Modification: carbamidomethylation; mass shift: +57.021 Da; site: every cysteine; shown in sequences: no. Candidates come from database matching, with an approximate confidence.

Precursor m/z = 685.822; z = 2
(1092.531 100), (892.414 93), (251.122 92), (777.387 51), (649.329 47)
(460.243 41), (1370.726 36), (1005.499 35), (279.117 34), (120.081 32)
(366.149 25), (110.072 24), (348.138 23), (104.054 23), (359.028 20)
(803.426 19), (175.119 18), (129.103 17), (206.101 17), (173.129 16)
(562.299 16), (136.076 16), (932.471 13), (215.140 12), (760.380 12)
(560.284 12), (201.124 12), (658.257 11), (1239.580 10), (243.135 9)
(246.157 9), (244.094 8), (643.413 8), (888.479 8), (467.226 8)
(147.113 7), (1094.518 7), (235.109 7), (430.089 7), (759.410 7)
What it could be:
* MFSLDQSTSQAR - 0.99
Molecular formula: C56H91N17O21S
Explained intensity: 67%
Bonds covered: 8 of 11
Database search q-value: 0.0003
Taxon: Enterobacter cloacae
Residues the ladder does not order: M1-F2, T8-Q10
Assigned peaks:
104.054	M immonium
120.081	F immonium
173.129	internal SL-CO
175.119	y1
201.124	internal SL
235.109	internal FS
244.094	internal DQ
246.157	y2
251.122	a2
279.117	b2
348.138	b3-H2O
366.149	b3
562.299	y5
649.329	y6
777.387	y7
892.414	y8
1005.499	y9
1092.531	y10

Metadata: The sample material stems from Enterobacter cloacae. Experimental condition: strain: ATCC 23355; material: cell lysate; extract: streptavidin enrichment of click-labelled proteins. Proteolysis was carried out with trypsin. Data were collected on Q Exactive Plus. Peaks come from MaxQuant's processed lists, in which most multiply charged fragments are given as 1+.